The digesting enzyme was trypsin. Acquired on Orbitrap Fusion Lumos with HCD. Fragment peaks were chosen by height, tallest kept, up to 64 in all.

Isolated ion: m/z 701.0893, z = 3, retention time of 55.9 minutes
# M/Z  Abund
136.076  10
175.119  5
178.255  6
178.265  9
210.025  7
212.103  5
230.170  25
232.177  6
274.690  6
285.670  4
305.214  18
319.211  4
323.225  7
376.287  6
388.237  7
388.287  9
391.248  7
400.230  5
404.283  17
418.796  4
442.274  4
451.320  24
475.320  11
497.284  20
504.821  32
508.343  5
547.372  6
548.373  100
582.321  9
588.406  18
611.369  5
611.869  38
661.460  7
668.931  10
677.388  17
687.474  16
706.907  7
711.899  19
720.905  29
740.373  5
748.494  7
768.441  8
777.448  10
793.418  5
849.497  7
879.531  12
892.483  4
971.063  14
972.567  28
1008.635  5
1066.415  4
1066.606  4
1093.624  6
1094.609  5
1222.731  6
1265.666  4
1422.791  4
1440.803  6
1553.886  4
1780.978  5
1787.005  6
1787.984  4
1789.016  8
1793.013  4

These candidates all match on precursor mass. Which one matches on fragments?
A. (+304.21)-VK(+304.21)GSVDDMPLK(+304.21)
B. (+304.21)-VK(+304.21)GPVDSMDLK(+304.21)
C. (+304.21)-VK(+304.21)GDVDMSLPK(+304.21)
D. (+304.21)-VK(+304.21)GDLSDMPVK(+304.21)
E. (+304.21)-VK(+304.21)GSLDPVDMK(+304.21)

C, which is (+304.21)-VK(+304.21)GDVDMSLPK(+304.21).

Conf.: 99%
Ions assigned:
m/z 274.690: y(2)++
m/z 305.214: intact tag
m/z 376.287: a(1)
m/z 404.283: b(1)
m/z 418.796: b(2)++
m/z 451.320: y(1)
m/z 504.821: b(4)++
m/z 548.373: y(2)
m/z 611.869: b(6)++
m/z 661.460: y(3)
m/z 677.388: b(7)++
m/z 711.899: b(8)-H2O++
m/z 720.905: b(8)++
m/z 748.494: y(4)
m/z 768.441: b(9)-H2O++
m/z 777.448: b(9)++
m/z 849.497: y(10)++
m/z 879.531: y(5)
m/z 1008.635: b(4)
m/z 1093.624: y(7)
m/z 1222.731: b(6)
m/z 1265.666: y(9)
m/z 1422.791: b(8)-H2O
m/z 1440.803: b(8)
m/z 1553.886: b(9)